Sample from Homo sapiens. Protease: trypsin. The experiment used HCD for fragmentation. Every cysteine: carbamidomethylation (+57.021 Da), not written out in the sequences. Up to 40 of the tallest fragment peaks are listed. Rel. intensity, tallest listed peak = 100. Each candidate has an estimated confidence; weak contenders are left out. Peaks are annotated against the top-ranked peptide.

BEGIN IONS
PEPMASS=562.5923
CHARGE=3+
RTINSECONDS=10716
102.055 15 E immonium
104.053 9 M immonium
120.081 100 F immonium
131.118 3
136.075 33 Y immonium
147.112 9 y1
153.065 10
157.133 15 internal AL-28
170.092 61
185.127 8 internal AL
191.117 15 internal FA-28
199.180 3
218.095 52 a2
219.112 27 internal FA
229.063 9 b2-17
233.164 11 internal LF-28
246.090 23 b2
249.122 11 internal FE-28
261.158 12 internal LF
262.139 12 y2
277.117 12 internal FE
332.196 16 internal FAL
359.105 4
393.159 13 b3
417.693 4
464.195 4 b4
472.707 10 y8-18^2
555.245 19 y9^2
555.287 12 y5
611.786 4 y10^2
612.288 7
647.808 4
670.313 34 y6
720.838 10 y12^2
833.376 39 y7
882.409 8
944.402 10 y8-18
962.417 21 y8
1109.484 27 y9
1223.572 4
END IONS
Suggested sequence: NMFALFEYN[Deamidated]GHVDK, 0.99
Formula: C77H108N18O23S; Theoretical neutral mass: 1684.7555 Da; Intensity explained: 85%; From protein: Unconventional myosin-X (MYO10, Q9HD67); Protein positions: 1740-1753